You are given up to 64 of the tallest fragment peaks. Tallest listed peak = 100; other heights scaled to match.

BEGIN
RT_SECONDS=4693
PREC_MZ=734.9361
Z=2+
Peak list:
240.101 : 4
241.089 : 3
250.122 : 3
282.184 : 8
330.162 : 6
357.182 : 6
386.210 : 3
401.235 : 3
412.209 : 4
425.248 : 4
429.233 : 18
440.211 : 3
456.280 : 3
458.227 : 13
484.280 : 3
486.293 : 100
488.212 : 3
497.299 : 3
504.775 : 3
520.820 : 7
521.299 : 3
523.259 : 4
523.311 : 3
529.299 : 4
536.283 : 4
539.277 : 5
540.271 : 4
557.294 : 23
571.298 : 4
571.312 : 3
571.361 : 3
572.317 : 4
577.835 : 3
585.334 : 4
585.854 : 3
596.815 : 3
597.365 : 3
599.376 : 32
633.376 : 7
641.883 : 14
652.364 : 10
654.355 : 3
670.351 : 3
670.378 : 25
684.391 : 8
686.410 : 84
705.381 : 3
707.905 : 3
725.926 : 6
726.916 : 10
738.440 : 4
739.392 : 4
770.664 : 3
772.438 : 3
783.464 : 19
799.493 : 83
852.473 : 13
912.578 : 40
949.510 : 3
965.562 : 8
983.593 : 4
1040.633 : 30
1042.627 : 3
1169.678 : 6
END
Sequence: VSLEQILSLPELK (0.99)
Theoretical neutral mass: 1467.8548 Da
Share of listed intensity explained: 78%
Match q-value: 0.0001
Organism: Bos taurus
Observed mass: 1467.858 Da
Residues whose order the peaks leave open: V1-S2, P10-K13
Peak identities:
  486.293 y4
  599.376 y5
  686.410 y6
  799.493 y7
  912.578 y8
  1040.633 y9
  520.820 y9(2+)
  1169.678 y10
  641.883 y11(2+)
  429.233 b4
  557.294 b5
  670.378 b6
  783.464 b7
  633.376 y11-NH3(2+)
  282.184 b3-H2O
  539.277 b5-H2O
  540.271 b5-NH3
  652.364 b6-H2O
  965.562 b9-H2O
  529.299 a5
  725.926 precursor-H2O(2+)
  458.227 int SLEQ
  484.280 int LEQI

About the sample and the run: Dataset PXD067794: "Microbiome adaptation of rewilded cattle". The analysed material came from Bos taurus. The study examines the gut microbiome of a herd of rewilded cattle foraging on forest plants, grasses and seaweeds, using metagenomics, metaproteomics and plant DNA sequencing. Faecal samples from one collection period were analysed by metaproteomics to see which forages are digested and how microbial functions look. Conditions of this sample: material: feces; setting: rewilded free-ranging herd, forest and coastal foraging; extract: microbial cell protein, in-gel tryptic digest. Digestion: trypsin. The mass spectrometer was timsTOF Pro.